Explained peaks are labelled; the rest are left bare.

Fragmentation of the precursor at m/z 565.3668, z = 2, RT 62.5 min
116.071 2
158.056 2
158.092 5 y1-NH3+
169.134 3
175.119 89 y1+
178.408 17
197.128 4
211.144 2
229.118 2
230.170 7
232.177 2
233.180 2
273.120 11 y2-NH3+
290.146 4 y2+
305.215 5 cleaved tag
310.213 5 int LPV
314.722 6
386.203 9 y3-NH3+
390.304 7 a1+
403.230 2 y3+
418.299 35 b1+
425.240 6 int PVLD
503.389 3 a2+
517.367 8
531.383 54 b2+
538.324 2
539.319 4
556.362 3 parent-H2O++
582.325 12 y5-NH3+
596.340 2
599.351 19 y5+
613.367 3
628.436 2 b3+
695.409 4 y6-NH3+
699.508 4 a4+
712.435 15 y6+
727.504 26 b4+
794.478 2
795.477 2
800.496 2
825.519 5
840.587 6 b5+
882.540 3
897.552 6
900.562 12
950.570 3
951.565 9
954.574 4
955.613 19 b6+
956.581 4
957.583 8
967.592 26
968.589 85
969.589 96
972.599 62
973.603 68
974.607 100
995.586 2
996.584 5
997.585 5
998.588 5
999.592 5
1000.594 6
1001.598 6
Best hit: [TMTpro]-LLPVLDR - about even, 50%; [TMTpro]-LIPVLDR - about even, 50%
The sequence fits with Ile and with Leu.
Precursor neutral mass: 1128.719 Da

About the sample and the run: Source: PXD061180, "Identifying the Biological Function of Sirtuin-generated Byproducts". Sample: Homo sapiens. The sample: strain: HCT116; material: cell lysate; extract: soluble fraction after 48-58 °C heat gradient; multiplexed treatments: water control, O-acetyl-ADP-ribose, ADP-ribose, nicotinamide, NAD, AMP (1 mM each). Proteolysis: trypsin. MS/MS on Orbitrap Fusion Lumos, fragmentation by HCD.